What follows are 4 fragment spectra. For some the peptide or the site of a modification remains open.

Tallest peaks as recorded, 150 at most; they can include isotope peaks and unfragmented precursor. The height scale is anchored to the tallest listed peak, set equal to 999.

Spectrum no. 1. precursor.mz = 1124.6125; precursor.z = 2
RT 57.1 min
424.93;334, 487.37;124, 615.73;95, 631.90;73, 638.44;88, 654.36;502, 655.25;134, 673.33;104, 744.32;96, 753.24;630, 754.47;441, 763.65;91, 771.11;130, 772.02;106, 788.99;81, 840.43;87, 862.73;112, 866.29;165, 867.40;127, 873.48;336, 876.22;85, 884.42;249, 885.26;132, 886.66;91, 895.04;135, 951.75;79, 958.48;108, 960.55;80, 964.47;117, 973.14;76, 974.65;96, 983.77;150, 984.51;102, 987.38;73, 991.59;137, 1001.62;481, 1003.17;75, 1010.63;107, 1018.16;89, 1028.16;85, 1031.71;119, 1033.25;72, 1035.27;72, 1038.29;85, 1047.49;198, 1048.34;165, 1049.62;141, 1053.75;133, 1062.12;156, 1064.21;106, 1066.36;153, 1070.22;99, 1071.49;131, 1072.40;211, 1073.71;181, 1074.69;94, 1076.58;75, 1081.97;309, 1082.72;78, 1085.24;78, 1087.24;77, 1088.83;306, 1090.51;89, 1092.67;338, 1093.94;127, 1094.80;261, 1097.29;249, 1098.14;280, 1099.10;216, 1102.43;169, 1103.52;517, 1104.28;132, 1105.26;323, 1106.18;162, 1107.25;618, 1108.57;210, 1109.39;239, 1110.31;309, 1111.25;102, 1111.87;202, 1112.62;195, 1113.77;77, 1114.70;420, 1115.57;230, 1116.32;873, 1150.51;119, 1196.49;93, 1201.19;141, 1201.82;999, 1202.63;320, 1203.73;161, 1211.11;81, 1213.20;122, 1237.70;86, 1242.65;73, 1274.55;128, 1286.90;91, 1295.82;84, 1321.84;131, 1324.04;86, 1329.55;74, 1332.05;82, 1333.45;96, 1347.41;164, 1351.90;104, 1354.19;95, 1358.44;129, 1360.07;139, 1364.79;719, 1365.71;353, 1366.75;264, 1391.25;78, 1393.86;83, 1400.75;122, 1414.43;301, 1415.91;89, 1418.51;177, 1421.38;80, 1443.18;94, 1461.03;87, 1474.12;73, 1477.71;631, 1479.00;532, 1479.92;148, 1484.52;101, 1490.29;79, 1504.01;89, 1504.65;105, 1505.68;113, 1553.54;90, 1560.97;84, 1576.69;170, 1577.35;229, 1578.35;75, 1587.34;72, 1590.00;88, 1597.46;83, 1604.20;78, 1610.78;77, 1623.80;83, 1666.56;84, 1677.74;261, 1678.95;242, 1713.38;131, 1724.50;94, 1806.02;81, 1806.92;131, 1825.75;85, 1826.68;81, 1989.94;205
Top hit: (+42.01)-SVTLQTVLYSLQEEQARLK (very high, 99%)
Modifications: acetylation on the N-terminus
Molecular formula: C99H166N26O33
Identified fragments: 487.37 y(4), 873.48 y(7), 1001.62 y(8), 1114.70 y(9), 1201.82 y(10), 1364.79 y(11), 1477.71 y(12), 788.99 y(13) 2+, 1806.02 y(15), 1010.63 y(17) 2+, 654.36 b(6)-H2O, 655.25 b(6)-H2O iso1, 1115.57 y(9) iso1, 1202.63 y(10) iso1, 1365.71 y(11) iso1

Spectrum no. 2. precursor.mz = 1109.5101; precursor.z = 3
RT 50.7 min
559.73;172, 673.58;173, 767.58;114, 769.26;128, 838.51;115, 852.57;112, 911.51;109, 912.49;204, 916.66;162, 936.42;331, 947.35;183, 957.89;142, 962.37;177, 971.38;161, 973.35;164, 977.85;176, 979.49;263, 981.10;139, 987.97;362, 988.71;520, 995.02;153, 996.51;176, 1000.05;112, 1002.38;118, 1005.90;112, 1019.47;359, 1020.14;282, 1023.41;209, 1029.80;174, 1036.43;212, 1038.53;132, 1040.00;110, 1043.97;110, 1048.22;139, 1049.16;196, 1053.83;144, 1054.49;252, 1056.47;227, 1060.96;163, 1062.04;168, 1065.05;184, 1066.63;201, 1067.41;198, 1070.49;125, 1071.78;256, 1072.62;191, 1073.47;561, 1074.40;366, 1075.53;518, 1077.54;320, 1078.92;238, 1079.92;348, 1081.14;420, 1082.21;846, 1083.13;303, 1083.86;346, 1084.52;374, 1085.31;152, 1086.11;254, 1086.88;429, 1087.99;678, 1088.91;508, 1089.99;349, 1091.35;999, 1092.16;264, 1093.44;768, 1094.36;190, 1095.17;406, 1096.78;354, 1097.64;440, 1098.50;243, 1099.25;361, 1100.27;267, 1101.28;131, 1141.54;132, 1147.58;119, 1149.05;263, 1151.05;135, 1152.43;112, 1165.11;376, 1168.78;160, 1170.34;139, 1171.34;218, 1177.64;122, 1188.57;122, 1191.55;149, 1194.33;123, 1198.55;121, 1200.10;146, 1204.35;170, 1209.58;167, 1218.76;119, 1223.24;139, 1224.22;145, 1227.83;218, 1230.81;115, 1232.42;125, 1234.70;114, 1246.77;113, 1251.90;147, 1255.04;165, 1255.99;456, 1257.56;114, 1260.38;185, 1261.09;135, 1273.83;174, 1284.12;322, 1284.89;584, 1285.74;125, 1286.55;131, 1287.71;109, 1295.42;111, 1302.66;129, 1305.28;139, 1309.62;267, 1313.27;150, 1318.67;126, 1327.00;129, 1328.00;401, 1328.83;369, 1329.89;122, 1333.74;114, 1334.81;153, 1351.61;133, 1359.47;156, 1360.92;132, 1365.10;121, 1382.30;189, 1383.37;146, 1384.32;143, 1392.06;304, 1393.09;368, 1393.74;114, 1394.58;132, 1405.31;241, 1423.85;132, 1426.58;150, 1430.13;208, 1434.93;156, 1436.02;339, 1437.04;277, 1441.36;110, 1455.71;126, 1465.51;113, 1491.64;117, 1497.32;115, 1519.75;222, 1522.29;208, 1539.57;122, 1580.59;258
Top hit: (+42.01)-AASGESGASGGGGSTEEAFM(+15.99)TFYSEVKQIEKR (high, 90%)
Modifications: acetylation on the N-terminus and oxidation on M20
Molecular formula: C140H216N38O54S
Identified fragments: 673.58 y(5), 1029.80 y(8), 1170.34 y(19) 2+, 1255.99 y(22) 2+, 1284.12 y(23) 2+, 1019.47 y(29) 3+, 1075.53 b(14), 1328.00 y(24) 2+ or b(27) 2+, 1392.06 y(26) 2+ or b(28) 2+

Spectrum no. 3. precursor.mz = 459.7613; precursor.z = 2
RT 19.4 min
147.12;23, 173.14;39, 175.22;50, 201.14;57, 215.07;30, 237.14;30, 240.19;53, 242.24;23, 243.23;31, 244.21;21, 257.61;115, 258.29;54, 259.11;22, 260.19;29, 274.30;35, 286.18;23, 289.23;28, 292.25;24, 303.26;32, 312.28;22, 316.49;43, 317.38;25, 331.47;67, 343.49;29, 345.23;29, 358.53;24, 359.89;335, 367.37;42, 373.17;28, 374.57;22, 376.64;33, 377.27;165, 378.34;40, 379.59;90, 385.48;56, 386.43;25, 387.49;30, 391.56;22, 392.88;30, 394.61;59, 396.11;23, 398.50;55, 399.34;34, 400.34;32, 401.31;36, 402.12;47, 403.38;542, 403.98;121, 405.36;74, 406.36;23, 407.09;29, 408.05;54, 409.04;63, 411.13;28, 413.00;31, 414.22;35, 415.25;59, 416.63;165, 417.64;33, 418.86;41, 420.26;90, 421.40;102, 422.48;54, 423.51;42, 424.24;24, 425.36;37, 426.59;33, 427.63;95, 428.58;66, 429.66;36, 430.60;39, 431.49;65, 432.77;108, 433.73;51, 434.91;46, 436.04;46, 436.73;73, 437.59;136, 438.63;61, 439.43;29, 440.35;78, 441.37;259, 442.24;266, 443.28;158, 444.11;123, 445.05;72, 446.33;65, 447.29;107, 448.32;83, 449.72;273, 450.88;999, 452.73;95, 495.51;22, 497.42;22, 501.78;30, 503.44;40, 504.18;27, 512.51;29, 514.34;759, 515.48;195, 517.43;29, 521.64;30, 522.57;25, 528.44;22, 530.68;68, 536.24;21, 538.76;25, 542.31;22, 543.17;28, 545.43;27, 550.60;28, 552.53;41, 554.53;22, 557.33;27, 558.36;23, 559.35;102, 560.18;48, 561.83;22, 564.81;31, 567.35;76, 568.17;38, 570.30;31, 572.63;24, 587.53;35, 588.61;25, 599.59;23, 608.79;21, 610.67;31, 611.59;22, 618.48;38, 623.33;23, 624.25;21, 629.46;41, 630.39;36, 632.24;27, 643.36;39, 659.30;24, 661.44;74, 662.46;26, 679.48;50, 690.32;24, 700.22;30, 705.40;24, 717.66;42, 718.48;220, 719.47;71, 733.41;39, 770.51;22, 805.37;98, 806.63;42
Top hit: ISGFPKNR (high, 90%)
Modifications: none
Molecular formula: C41H67N13O11
Identified fragments: 175.22 y(1), 289.23 y(2), 514.34 y(4), 257.61 y(4) 2+, 718.48 y(6), 359.89 y(6) 2+, 805.37 y(7), 403.38 y(7) 2+, 201.14 b(2), 377.27 a(4), 450.88 prec-H2O 2+, 515.48 y(4) iso1, 719.47 y(6) iso1

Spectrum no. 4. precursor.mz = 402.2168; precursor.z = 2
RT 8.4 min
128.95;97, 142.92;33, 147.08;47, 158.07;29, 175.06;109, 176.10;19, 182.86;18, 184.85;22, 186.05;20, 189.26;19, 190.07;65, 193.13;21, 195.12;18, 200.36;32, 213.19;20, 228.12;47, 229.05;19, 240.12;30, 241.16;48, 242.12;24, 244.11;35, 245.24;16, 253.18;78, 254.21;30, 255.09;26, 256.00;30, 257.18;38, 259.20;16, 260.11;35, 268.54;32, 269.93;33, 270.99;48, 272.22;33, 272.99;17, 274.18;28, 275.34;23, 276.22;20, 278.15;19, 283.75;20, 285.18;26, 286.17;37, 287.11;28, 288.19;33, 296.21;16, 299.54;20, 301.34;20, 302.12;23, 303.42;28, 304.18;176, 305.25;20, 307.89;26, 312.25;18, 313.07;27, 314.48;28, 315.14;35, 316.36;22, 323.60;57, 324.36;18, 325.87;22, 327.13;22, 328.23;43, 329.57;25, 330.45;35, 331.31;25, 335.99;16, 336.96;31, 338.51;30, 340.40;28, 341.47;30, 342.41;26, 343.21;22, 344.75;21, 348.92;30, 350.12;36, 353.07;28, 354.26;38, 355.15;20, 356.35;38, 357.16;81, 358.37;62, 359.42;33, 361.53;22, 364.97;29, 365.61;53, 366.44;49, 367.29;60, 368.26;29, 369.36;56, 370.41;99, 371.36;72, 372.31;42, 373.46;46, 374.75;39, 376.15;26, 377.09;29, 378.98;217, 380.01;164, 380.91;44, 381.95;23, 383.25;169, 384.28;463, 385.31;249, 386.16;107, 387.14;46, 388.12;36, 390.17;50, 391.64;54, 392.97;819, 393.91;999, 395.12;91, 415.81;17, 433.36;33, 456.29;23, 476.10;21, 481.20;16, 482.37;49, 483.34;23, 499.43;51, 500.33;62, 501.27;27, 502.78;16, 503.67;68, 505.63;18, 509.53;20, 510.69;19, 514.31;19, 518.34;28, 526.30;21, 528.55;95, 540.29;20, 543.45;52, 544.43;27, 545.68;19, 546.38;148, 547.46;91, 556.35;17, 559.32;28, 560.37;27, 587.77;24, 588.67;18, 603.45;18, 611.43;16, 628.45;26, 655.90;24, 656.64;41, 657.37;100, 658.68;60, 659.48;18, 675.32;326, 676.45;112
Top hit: not identified

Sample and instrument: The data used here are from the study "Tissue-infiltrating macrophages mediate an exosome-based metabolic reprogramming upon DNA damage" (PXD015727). This sample is of Mus musculus origin. The proteins were cleaved with trypsin. Instrument: LTQ Orbitrap. Low-resolution MS/MS; allow 0.5 m/z on fragment masses.